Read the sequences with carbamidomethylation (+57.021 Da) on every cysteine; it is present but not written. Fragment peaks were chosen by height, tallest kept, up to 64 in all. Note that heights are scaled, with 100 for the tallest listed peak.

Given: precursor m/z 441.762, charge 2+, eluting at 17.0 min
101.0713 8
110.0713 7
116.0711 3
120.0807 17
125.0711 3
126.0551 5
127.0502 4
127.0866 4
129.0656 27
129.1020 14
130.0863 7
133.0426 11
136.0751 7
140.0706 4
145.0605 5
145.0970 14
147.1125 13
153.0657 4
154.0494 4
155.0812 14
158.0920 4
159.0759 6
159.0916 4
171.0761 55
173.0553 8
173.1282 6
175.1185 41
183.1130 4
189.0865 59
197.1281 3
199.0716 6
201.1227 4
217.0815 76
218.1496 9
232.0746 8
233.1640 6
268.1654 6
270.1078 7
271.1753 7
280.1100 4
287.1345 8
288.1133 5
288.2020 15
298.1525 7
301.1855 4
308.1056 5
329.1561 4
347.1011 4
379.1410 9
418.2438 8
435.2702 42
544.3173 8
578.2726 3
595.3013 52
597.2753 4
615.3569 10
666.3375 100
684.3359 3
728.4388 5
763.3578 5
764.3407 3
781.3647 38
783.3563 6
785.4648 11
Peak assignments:
m/z 175.12: y1 +R
m/z 288.20: y2 +L
m/z 544.32: y5 +GAQ
m/z 615.36: y6 +A
m/z 728.44: y7 +L
m/z 785.46: y8 +G
m/z 155.08: b2 +PG
m/z 268.17: b3 +L
m/z 158.09: y1-NH3
m/z 271.18: y2-NH3
m/z 127.09: a2
m/z 101.07: imm(Q)
Peptide candidates:
#1 PGLAGAQLR, probability 0.90
Chemical formula: C38H67N13O11; Explained intensity: 16%; Bond coverage: 6 of 8; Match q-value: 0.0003

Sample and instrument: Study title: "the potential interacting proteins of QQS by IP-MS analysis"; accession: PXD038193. Source species: Arabidopsis thaliana. Experimental condition: material: anthers; time: flower stage 12-15; genotype: wild type; extract: anti-FLAG immunoprecipitation. The digest was prepared with trypsin. Acquired on LTQ with HCD.